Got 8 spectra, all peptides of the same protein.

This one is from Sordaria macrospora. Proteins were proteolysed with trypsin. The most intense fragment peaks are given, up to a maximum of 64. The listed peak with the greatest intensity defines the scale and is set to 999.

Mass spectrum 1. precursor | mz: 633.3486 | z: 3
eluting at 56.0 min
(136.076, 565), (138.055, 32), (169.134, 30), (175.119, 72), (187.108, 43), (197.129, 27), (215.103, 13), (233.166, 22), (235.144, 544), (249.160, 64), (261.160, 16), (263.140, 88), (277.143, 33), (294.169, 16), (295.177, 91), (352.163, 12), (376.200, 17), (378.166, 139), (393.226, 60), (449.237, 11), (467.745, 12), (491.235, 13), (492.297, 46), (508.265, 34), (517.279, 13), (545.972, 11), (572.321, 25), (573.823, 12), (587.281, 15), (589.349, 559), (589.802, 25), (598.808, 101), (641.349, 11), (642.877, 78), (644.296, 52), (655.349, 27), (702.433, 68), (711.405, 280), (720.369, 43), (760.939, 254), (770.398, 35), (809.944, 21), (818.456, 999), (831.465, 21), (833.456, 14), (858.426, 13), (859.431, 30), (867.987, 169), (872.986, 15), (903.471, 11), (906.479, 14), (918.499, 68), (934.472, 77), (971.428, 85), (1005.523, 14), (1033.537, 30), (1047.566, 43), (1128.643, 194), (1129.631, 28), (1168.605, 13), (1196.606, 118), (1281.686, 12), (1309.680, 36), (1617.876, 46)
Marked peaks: 136.076 [Imm-Y], 169.134 [internal-PV-CO], 175.119 [y1], 187.108 [internal-VD-CO], 197.129 [internal-PV], 215.103 [internal-VD], 235.144 [a2], 263.140 [b2], 294.169 [internal-HR], 295.177 [y5²⁺], 352.163 [internal-DVH], 376.200 [y3-NH3], 378.166 [b3], 393.226 [y3], 492.297 [y4], 508.265 [internal-DVHR], 545.972 [y14³⁺], 572.321 [y5-NH3], 589.349 [y5], 589.802 [b10-H2O²⁺], 598.808 [b10²⁺], 642.877 [y11²⁺], 655.349 [b11²⁺], 702.433 [y6], 711.405 [y12²⁺], 760.939 [y13²⁺], 770.398 [b6], 809.944 [y14-NH3²⁺], 818.456 [y14²⁺], 831.465 [y7], 867.987 [y15²⁺], 918.499 [y8], 1128.643 [y10], 1168.605 [a10], 1196.606 [b10], 1309.680 [b11], 1617.876 [y14-H2O]
Proposed peptide: YVDVHRPLSEIPVFAR (confidence 99%)

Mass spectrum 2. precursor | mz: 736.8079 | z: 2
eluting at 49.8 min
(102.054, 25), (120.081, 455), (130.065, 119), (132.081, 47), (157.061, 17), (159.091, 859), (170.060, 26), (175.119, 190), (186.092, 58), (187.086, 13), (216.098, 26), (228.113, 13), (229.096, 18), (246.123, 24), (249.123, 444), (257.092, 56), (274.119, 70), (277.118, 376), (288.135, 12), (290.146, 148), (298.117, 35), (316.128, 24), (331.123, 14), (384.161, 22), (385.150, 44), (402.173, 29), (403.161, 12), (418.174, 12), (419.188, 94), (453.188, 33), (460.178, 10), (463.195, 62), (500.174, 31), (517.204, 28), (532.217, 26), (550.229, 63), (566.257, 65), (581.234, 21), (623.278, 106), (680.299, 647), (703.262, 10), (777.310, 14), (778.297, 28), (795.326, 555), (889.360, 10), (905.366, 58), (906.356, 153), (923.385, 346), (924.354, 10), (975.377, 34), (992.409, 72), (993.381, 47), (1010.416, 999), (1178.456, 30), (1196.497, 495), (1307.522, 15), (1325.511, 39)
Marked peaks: 102.054 [Imm-E], 120.081 [Imm-F], 159.091 [Imm-W], 175.119 [y1], 216.098 [internal-SQ], 246.123 [internal-WS-CO], 249.123 [a2], 274.119 [internal-WS], 277.118 [b2], 288.135 [internal-EW-CO], 290.146 [y2], 298.117 [internal-EW-H2O], 316.128 [internal-EW], 331.123 [internal-SQD], 385.150 [internal-EWS-H2O], 403.161 [internal-EWS], 419.188 [y3], 453.188 [y8-H2O²⁺], 463.195 [b3], 517.204 [internal-WSQD], 532.217 [b4-H2O], 550.229 [b4], 566.257 [y4], 623.278 [y5], 680.299 [y6], 777.310 [y7-H2O], 778.297 [y7-NH3], 795.326 [y7], 905.366 [y8-H2O], 906.356 [y8-NH3], 923.385 [y8], 992.409 [y9-H2O], 993.381 [y9-NH3], 1010.416 [y9], 1196.497 [y10], 1307.522 [y11-H2O]
Proposed peptide: FEWSQDGGFEDR (confidence 99%)

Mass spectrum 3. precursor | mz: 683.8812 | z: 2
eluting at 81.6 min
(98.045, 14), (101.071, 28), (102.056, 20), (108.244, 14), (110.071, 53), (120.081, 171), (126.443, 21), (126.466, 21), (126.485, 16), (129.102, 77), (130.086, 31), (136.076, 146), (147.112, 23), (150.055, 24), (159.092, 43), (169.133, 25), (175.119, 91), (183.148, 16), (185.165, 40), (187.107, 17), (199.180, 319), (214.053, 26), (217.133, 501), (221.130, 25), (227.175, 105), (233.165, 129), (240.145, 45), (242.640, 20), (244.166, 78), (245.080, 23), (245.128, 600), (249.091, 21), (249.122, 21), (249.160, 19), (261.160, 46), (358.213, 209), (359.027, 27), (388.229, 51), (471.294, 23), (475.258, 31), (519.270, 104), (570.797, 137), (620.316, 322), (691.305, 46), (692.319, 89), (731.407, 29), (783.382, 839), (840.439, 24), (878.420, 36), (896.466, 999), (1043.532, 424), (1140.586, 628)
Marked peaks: 120.081 [Imm-F], 136.076 [Imm-Y], 175.119 [y1], 199.180 [a2], 217.133 [internal-PF-CO], 227.175 [b2], 233.165 [internal-FL-CO], 245.128 [internal-PF], 261.160 [internal-FL], 358.213 [internal-IPF], 388.229 [y3], 471.294 [b4], 519.270 [y4], 570.797 [y9²⁺], 620.316 [y5], 783.382 [y6], 896.466 [y7], 1043.532 [y8], 1140.586 [y9]
Proposed peptide: LIPFLYTMNVR (confidence 99%)

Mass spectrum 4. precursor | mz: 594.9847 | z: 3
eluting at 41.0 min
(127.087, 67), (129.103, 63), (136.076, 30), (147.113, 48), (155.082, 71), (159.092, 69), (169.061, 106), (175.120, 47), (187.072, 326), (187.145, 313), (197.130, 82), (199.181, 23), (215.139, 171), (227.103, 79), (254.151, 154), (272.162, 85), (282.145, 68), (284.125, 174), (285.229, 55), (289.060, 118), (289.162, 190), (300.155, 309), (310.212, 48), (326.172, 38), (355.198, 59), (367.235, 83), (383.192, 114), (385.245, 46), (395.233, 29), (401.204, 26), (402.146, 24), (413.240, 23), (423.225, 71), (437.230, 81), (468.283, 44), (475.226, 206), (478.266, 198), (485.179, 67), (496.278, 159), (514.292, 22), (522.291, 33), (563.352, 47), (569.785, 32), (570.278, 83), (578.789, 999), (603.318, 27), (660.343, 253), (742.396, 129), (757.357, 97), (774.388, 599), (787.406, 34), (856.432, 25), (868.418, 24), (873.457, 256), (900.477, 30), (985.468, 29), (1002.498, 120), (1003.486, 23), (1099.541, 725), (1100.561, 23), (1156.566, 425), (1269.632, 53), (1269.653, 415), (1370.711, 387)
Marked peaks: 127.087 [internal-GP-CO], 155.082 [internal-GP], 169.061 [b2-H2O], 175.120 [y1], 187.072 [b2], 187.145 [internal-LT-CO], 197.130 [internal-LT-H2O], 215.139 [internal-LT], 227.103 [internal-PE], 272.162 [a3], 282.145 [b3-H2O], 284.125 [internal-GPE], 289.162 [y2], 300.155 [b3], 326.172 [internal-PEV], 383.192 [internal-GPEV], 385.245 [a4], 395.233 [b4-H2O], 413.240 [b4], 437.230 [y8²⁺], 475.226 [y4], 496.278 [b5-H2O], 514.292 [b5], 569.785 [y11-H2O²⁺], 570.278 [y11-NH3²⁺], 578.789 [y11²⁺], 603.318 [y5], 660.343 [y6], 742.396 [y14²⁺], 757.357 [y7-NH3], 774.388 [y7], 856.432 [y8-NH3], 873.457 [y8], 985.468 [y9-NH3], 1002.498 [y9], 1099.541 [y10], 1156.566 [y11], 1269.653 [y12], 1370.711 [y13]
Proposed peptide: EGILTIGPEVNGKGENR (confidence 99%)

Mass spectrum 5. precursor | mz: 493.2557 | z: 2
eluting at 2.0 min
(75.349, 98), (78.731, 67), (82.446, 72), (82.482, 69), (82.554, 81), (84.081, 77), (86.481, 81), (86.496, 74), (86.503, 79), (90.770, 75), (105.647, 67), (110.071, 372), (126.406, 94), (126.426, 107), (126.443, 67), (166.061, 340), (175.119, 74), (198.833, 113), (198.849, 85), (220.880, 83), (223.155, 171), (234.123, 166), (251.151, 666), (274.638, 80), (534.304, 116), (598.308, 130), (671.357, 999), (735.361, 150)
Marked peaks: 110.071 [Imm-H], 175.119 [y1], 223.155 [a2], 251.151 [b2], 534.304 [y4-CH4SO], 598.308 [y4], 735.361 [y5]
Proposed peptide: LHHM[+15.9949]LYR (confidence 95%)

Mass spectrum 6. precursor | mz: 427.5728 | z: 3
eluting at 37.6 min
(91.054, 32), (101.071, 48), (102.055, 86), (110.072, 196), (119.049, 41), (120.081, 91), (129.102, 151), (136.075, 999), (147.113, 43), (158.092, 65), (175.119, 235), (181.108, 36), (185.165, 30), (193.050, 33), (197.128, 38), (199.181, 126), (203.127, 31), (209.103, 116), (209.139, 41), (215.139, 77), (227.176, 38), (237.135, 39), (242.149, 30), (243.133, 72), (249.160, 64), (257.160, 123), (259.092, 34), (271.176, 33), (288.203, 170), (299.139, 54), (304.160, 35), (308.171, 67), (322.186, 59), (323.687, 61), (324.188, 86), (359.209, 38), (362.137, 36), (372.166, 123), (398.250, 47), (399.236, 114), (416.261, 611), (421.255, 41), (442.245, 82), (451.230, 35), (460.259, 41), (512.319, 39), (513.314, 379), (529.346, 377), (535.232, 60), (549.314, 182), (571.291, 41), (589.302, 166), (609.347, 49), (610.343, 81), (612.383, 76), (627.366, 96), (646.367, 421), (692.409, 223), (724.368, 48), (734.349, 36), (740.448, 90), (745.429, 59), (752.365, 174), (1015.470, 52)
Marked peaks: 101.071 [Imm-Q], 102.055 [Imm-E], 136.075 [Imm-Y], 158.092 [y1-NH3], 175.119 [y1], 242.149 [internal-LQ], 271.176 [y2-NH3], 288.203 [y2], 308.171 [y7³⁺], 359.209 [b3], 362.137 [internal-MTE], 398.250 [y3-H2O], 399.236 [y3-NH3], 416.261 [y3], 442.245 [b4-H2O], 460.259 [b4], 512.319 [y4-NH3], 529.346 [y4], 571.291 [b5-H2O], 589.302 [b5], 692.409 [y5], 724.368 [a6], 734.349 [b6-H2O], 752.365 [b6]
Proposed peptide: KVMTEYLQLR (confidence 99%)

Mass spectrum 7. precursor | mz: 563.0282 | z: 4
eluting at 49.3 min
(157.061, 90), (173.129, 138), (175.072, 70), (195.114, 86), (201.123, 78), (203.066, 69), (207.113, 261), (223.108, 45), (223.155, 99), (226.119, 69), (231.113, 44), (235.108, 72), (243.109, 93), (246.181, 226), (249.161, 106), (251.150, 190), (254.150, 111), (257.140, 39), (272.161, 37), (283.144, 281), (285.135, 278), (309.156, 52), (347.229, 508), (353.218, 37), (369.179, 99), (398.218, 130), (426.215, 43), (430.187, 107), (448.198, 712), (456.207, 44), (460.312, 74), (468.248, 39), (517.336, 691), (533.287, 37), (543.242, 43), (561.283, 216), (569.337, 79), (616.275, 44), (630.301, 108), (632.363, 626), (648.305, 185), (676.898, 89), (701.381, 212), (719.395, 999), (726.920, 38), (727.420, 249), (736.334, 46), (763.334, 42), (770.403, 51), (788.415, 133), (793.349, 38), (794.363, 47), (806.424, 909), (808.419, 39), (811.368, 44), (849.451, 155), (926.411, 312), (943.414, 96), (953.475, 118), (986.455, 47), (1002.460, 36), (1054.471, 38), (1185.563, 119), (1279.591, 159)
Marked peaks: 157.061 [internal-SS-H2O], 173.129 [internal-LS-CO], 175.072 [internal-SS], 201.123 [internal-LS], 203.066 [internal-SD], 207.113 [internal-FS-CO], 223.155 [internal-HL-CO], 235.108 [internal-FS], 243.109 [internal-NQ], 246.181 [y2], 251.150 [internal-HL], 254.150 [internal-GLT-H2O], 257.140 [internal-FH-CO], 272.161 [internal-GLT], 283.144 [a2], 285.135 [internal-FH], 347.229 [y3], 398.218 [internal-FHL], 430.187 [b3-H2O], 448.198 [b3], 460.312 [y4], 468.248 [y9-H2O²⁺], 517.336 [y5], 533.287 [a4], 561.283 [b4], 630.301 [b5-H2O], 632.363 [y6], 701.381 [y7-H2O], 719.395 [y7], 788.415 [y8-H2O], 806.424 [y8], 811.368 [b6], 926.411 [b7], 943.414 [b16-NH3²⁺], 1002.460 [b17²⁺]
Proposed peptide: YFHLSYDKNQFSSDGLTVK (confidence 99%)

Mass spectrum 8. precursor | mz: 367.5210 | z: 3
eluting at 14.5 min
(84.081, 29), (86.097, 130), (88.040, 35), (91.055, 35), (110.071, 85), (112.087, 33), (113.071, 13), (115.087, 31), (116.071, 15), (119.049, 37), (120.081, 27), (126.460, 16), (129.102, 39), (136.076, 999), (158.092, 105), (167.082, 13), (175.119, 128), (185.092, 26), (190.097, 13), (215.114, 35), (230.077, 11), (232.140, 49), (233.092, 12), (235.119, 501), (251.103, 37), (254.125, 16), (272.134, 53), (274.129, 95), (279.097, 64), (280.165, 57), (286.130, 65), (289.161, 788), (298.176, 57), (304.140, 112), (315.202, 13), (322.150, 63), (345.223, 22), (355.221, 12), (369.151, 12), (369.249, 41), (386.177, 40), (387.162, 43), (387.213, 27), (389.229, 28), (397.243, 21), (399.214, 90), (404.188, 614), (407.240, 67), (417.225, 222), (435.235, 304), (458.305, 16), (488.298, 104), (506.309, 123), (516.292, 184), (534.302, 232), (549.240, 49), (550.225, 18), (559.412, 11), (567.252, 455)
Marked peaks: 86.097 [Imm-L/I], 88.040 [Imm-D], 110.071 [Imm-H], 112.087 [Imm-R-NH3], 136.076 [Imm-Y], 158.092 [y1-NH3], 167.082 [internal-PS-H2O], 175.119 [y1], 185.092 [internal-PS], 215.114 [y2-NH3], 230.077 [internal-DGG], 232.140 [y2], 235.119 [b2], 251.103 [internal-YD-CO], 272.134 [y3-NH3], 279.097 [internal-YD], 280.165 [internal-PSL-H2O], 289.161 [y3], 298.176 [internal-PSL], 304.140 [b3-H2O], 322.150 [b3], 386.177 [y4-H2O], 387.162 [y4-NH3], 397.243 [internal-PSLV], 404.188 [y4], 407.240 [a4], 417.225 [b4-H2O], 435.235 [b4], 506.309 [a5], 516.292 [b5-H2O], 534.302 [b5], 549.240 [y5-H2O], 550.225 [y5-NH3], 567.252 [y5]
Proposed peptide: HPSLVYDGGR (confidence 99%)

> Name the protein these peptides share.
alpha-glucosidase (SMACR_08406, A0A8S8ZKS2).

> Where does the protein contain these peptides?
FEWSQDGGFEDR (485-496), YFHLSYDKNQFSSDGLTVK (526-544), KVMTEYLQLR (923-932), LIPFLYTMNVR (935-945), HPSLVYDGGR (1013-1022), YVDVHRPLSEIPVFAR (1023-1038), EGILTIGPEVNGKGENR (1110-1126), LHHMLYR (1312-1318).

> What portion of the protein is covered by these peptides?
covered=102; length=1433 residues; coverage=7%